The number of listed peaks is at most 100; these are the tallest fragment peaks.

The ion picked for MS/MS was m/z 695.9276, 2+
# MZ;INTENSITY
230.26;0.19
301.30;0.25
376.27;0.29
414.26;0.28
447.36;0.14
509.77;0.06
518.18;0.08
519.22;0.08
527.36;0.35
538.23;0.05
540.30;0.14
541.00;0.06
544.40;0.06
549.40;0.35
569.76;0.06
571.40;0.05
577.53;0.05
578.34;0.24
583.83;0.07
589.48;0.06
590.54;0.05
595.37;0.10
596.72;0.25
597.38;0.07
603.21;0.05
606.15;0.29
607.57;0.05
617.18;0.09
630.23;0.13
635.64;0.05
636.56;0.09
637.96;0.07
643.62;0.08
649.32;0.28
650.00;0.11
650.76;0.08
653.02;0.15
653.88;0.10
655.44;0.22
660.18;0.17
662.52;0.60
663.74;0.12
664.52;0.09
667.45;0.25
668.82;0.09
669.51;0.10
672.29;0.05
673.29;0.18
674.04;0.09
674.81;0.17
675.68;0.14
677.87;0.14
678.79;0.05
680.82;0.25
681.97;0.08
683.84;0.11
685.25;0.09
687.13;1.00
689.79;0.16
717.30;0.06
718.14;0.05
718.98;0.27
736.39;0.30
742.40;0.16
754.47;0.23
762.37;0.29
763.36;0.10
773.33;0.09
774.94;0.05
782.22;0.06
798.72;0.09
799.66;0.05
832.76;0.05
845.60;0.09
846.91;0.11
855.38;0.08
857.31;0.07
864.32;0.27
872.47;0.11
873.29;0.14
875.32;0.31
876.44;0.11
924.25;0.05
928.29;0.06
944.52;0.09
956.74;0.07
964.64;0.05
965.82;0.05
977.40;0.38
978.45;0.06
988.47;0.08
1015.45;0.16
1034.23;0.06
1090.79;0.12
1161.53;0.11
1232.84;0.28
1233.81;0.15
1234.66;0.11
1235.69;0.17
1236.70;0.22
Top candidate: [TMT6plex]-AIIQSMAAK[TMT6plex], 0.99
PTMs: a TMT 6/10/11-plex tag on the N-terminus and a TMT 6/10/11-plex tag on K9 | Molecular formula: C56[13C]8H113N13[15N]2O16S | Calculated mass: 1389.8420 Da | Mass error: -0.9 ppm | Share of listed intensity explained: 30% | Cleavages seen: 8 of 8 | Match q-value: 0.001 | From protein: 2-amino-3-ketobutyrate coenzyme A ligase, mitochondrial (Gcat, O88986) | Residues: 315-323 | Species: Mus musculus | Observed mass: 1389.841 Da | Peptide ends: one end was not made by the enzyme
Peaks accounted for:
b1	301.30
y1	376.27
b2	414.26
y2	447.36
y3	518.18
b3	527.36
y4	649.32
b4	655.44
precursor-H2O²⁺	687.13
y5	736.39
b5	742.40
b6-H2O	855.38
y6	864.32
b7	944.52
y7	977.40
y7 iso1	978.45
b8	1015.45

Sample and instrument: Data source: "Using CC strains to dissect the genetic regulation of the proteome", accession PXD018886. Source organism: Mus musculus. Cleaved with trypsin. Instrument: Orbitrap Fusion Lumos; fragmentation: CID. Low-resolution MS/MS; allow 0.5 m/z on fragment masses.